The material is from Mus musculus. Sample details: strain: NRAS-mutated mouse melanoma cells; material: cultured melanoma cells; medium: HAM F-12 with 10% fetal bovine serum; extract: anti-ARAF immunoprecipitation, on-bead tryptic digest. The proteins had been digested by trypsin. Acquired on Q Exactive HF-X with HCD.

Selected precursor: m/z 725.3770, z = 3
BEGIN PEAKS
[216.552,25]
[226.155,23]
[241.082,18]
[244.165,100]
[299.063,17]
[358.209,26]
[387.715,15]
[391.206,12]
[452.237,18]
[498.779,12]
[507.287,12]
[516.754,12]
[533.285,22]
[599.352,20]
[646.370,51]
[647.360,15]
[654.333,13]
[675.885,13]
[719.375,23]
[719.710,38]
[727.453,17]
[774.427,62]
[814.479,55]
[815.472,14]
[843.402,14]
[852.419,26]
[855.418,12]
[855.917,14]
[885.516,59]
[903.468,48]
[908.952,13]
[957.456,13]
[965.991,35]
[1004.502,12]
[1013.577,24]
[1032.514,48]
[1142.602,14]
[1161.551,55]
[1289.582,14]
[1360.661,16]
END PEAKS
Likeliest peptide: SFRAALQEEEQASKQINPK
Reliability: near certain, 99%
Alternatives: none
Mods: none | Chemical formula: C93H152N28O32 | Theoretical neutral mass: 2173.1127 Da | Matched intensity: 84% | Cleavages seen: 14 of 18 | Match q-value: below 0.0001 | Residues whose order the peaks leave open: S1-R3, P18-K19
Fragment matches:
BEGIN PEAKS
[216.552,25] unknown
[226.155,23] y2-H2O
[241.082,18] unknown
[244.165,100] y2
[299.063,17] unknown
[358.209,26] y3
[387.715,15] b7++
[391.206,12] b3
[452.237,18] b8++
[498.779,12] y9-NH3++
[507.287,12] y9++
[516.754,12] b9++
[533.285,22] b5
[599.352,20] y5
[646.370,51] b6
[647.360,15] unknown
[654.333,13] unknown
[675.885,13] unknown
[719.375,23] precursor-H2O+++
[719.710,38] precursor-NH3+++
[727.453,17] y6
[774.427,62] b7
[814.479,55] y7
[815.472,14] unknown
[843.402,14] b15-H2O++
[852.419,26] b15++
[855.418,12] unknown
[855.917,14] unknown
[885.516,59] y8
[903.468,48] b8
[908.952,13] b16++
[957.456,13] b17-NH3++
[965.991,35] b17++
[1004.502,12] unknown
[1013.577,24] y9
[1032.514,48] b9
[1142.602,14] y10
[1161.551,55] b10
[1289.582,14] unknown
[1360.661,16] b12
END PEAKS